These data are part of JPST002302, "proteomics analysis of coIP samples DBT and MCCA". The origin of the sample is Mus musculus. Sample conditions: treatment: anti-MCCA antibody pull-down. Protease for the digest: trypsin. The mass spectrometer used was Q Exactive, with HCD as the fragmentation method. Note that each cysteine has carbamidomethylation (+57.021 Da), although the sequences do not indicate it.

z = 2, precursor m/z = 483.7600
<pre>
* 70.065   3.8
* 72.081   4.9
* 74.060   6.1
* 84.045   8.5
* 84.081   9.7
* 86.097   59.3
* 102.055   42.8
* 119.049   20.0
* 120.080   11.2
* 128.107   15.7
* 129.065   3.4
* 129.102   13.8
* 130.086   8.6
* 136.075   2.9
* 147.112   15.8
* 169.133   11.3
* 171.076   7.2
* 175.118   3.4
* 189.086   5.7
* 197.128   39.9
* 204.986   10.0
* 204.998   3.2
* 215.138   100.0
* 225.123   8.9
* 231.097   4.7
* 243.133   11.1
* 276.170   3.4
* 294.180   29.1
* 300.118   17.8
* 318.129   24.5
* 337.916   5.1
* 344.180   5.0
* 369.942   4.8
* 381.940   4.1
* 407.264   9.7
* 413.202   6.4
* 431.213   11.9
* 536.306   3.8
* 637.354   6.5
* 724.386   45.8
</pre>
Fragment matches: 74.060 [imm(T)], 84.045 [imm(E-H2O)], 84.081 [imm(K-NH3)], 86.097 [imm(L/I)], 102.055 [a1], 120.080 [imm(F)], 129.102 [y1-H2O], 130.086 [y1-NH3], 147.112 [y1], 171.076 [internal ST-H2O], 189.086 [internal ST], 215.138 [a2], 225.123 [b2-H2O], 231.097 [internal TE], 243.133 [b2], 276.170 [y2-H2O], 294.180 [y2], 300.118 [internal STE-H2O], 318.129 [internal STE], 344.180 [internal TEL], 407.264 [y3], 413.202 [b4-H2O], 431.213 [b4], 536.306 [y4], 637.354 [y5], 724.386 [y6]
Assignment: [Acetyl]-SLSTELFK
Estimated confidence: toss-up
Lower-ranked matches: [Acetyl]-SLSTEIFK, toss-up
I/L variants: identical fragment masses.
Measured neutral mass: 965.505 Da